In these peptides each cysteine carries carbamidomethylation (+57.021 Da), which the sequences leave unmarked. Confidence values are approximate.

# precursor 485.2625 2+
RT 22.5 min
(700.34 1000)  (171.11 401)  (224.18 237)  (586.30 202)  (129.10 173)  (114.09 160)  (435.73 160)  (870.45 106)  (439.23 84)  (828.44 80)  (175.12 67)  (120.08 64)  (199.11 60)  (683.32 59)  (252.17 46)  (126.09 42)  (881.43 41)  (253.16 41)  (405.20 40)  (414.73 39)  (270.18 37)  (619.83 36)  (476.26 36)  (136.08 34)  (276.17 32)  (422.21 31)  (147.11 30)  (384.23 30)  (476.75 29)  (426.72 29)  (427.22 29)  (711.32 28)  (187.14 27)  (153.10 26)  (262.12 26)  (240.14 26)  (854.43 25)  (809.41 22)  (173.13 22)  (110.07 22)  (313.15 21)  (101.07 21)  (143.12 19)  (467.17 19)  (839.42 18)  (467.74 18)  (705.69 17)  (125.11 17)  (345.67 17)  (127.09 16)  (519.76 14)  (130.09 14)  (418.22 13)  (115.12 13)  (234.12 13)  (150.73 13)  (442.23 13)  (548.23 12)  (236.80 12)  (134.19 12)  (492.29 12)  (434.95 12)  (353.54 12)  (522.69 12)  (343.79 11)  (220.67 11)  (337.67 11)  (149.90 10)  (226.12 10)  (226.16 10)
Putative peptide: (+42.01)-VKNFYTR (confidence 99%)
PTMs: acetylation on the N-terminus
Monoisotopic mass: 968.5080 Da
Error: +2.6 ppm
Share of listed intensity explained: 51%
Protein: Thyroglobulin (TG, P01266)
Protein positions: 1961-1967
Taxon: Homo sapiens
Stretches of unproven order: none
Fragment assignments: 114.09: a1; 120.08: imm(F); 136.08: imm(Y); 175.12: y1; 234.12: int(NF-CO); 252.17: b2-H2O; 253.16: b2-NH3; 262.12: int(NF); 270.18: b2; 276.17: y2; 384.23: b3; 414.73: y6++; 422.21: y3-NH3; 439.23: y3; 476.26: p-H2O++; 476.75: p-NH3++; 586.30: y4; 683.32: y5-NH3; 700.34: y5; 828.44: y6

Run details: The sample was prepared from Homo sapiens. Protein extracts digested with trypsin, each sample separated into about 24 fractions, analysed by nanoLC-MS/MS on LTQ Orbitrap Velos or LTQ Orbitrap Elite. Protease: trypsin. Acquired with HCD fragmentation.